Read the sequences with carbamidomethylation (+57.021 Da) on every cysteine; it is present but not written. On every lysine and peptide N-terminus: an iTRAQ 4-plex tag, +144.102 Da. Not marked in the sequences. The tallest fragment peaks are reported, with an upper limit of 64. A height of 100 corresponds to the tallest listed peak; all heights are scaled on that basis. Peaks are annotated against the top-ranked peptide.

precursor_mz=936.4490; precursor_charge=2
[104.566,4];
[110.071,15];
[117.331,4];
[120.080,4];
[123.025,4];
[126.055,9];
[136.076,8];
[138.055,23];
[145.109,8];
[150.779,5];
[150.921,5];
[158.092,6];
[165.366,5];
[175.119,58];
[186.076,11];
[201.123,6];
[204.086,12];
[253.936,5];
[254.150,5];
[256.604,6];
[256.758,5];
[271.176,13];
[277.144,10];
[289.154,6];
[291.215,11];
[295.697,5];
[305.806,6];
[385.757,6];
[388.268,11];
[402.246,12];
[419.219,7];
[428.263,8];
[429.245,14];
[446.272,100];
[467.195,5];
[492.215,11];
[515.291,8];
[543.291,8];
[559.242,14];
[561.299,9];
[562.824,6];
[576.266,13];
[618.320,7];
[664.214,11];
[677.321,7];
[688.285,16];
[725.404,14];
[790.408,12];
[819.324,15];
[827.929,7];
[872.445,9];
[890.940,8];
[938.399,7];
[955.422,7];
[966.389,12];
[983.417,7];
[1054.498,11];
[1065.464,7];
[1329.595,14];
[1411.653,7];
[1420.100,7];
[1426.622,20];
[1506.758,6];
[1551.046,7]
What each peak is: y_1+ +R 175.119 | y_4+ +GTI 446.272 | y_5+ +N(+0.98) 561.299 | y_6+ +G 618.320 | y_8+ +TA 790.408 | y_13+ 1411.653 | b_3+ +CRD 576.266 | b_6+ +EMF 983.417 | b_11+ 1426.622 | y_1-NH3+ 158.092 | y_2-NH3+ 271.176 | y_4-H2O+ 428.263 | y_4-NH3+ 429.245 | y_5-H2O+ 543.291 | y_9-NH3+ 872.445 | b_3-NH3+ 559.242 | b_4-NH3+ 688.285 | b_5-NH3+ 819.324 | b_6-NH3+ 966.389 | b_7-NH3+ 1065.464 | a_1+ 277.144 | a_6+ 955.422 | internal VT 201.123 | F immonium 120.080 | tag ion 145.109
Best hit: CRDEMFVTAGN(+0.98)GTIR, probability 0.99
Modifications: deamidation on N11
Elemental formula: C74[13C]3H126N23[15N]O26S2
Precursor error: +2.5 ppm
Explained intensity: 55%
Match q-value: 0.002
Source protein: Cilia- and flagella-associated protein 52 (Cfap52, Q5F201)
Stretches of unproven order: C1-R2, E4-F6, T8-A9, G12-I14

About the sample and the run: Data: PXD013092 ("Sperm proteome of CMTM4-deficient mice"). The sample analysed here came from Mus musculus. Recorded for this sample: material: sperm; itraq mix: Cmtm4 knockout and wild type. Proteins were cut into peptides with trypsin. The peptides were measured on Q Exactive.